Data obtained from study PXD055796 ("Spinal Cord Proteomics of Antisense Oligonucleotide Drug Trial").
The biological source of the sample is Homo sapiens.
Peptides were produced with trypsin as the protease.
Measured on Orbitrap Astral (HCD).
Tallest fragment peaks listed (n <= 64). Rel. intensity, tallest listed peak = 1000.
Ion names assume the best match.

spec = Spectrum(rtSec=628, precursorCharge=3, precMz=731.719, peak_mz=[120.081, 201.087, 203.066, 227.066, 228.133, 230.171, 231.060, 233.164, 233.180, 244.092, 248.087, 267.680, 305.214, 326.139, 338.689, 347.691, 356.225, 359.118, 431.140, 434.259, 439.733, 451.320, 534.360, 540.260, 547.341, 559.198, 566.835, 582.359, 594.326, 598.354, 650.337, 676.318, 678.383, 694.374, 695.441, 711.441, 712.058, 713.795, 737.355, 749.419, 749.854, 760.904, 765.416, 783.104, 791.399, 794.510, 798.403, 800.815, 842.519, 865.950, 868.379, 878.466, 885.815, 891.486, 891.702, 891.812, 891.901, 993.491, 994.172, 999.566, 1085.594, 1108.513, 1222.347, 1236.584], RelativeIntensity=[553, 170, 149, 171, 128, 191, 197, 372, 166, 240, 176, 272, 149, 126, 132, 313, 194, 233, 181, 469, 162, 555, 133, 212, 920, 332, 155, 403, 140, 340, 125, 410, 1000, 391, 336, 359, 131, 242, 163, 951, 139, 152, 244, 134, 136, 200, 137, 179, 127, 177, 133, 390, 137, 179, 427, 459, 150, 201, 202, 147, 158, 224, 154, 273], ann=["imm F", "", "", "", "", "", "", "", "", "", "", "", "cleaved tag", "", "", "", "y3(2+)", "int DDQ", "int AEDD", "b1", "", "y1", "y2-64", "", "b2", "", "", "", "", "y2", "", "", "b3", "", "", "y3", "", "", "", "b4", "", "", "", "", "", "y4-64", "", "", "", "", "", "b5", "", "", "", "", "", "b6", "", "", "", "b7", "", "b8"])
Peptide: (+304.21)-EIMAEDDQVFLM(+15.99)K(+304.21), near certain, 99%
Mods: a TMTpro tag on the N-terminus, oxidation on M12 and a TMTpro tag on K13 | Bonds covered: 11 of 12 | From protein: Cytoplasmic dynein 1 light intermediate chain 1 (DYNC1LI1, Q9Y6G9) | Residues: 366-378 | Species: Homo sapiens | Residues whose order the peaks leave open: V9-F10